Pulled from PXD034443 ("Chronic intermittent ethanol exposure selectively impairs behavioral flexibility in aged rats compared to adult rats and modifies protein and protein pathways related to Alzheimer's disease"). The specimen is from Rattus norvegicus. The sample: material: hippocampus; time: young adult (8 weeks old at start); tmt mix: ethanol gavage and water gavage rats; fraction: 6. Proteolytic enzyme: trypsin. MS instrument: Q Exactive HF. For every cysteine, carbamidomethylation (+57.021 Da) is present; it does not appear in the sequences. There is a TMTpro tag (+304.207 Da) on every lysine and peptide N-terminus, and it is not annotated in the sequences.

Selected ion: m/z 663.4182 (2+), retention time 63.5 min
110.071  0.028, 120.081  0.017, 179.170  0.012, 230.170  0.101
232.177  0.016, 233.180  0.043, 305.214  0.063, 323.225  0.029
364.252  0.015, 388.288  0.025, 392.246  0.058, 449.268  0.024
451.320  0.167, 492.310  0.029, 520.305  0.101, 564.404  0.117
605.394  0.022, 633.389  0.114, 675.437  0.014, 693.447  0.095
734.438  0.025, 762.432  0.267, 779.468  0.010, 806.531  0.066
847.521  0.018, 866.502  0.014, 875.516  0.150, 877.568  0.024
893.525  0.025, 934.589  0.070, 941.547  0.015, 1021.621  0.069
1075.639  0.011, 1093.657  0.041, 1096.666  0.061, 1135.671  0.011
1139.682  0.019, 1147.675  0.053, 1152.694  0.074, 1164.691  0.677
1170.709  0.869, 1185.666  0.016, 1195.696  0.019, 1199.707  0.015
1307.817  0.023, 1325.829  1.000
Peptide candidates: {"SGALELK": "99%"}
Formula: C47[13C]14H106N10[15N]4O17
Calculated mass: 1324.8211 Da
Mass error: +0.5 ppm
Matched intensity: 52%
Species: Rattus norvegicus
Precursor neutral mass: 1324.822 Da
Termini: one end was not made by the enzyme
Order taken from the database: none
Marked peaks:
parent	1325.829
b5	762.432
y1	451.320
b6	875.516
y2	564.404
b4	633.389
b3	520.305
y3	693.447
y6	934.589
y4	806.531
tag ion	305.214
b1	392.246
a3	492.310
a5	734.438
y5	877.568
b2	449.268
a4	605.394
a6	847.521
a1	364.252
y3-H2O	675.437